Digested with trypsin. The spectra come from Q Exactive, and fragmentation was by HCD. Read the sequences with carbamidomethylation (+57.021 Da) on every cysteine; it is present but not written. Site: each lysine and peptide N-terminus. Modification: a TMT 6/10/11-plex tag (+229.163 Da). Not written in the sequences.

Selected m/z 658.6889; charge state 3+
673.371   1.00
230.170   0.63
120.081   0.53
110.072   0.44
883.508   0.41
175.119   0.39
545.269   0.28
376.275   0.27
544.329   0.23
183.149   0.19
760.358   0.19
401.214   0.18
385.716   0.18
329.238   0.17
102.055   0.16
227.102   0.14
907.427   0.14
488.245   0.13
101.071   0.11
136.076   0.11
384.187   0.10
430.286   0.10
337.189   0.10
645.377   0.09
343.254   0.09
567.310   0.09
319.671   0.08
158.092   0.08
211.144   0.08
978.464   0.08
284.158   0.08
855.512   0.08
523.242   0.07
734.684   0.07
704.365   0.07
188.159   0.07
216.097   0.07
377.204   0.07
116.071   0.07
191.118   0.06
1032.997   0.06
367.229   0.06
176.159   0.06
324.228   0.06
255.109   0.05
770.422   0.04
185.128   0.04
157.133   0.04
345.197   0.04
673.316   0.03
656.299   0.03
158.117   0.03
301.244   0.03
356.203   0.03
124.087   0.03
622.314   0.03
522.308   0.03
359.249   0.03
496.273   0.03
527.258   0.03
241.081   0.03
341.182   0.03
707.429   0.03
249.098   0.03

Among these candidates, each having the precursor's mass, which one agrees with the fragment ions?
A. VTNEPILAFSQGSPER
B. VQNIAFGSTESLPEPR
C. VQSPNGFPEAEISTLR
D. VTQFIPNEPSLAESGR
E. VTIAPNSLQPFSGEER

Selected: A, VTNEPILAFSQGSPER.

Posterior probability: 99%
Interpreted peaks:
* 101.071 = Imm-Q
* 102.055 = Imm-E
* 120.081 = Imm-F
* 157.133 = int LA-CO
* 158.092 = y1-NH3
* 175.119 = y1
* 183.149 = int PI-CO
* 185.128 = int LA
* 211.144 = int PI
* 216.097 = int TN
* 227.102 = int EP
* 230.170 = tag ion
* 301.244 = a1
* 324.228 = int PIL
* 329.238 = b1
* 384.187 = y3-NH3
* 401.214 = y3
* 430.286 = b2
* 488.245 = y4
* 527.258 = y5-H2O
* 544.329 = b3
* 545.269 = y5
* 645.377 = a4
* 656.299 = y6-NH3
* 673.371 = b4
* 760.358 = y7
* 770.422 = b5
* 855.512 = a6
* 883.508 = b6
* 907.427 = y8
* 978.464 = y9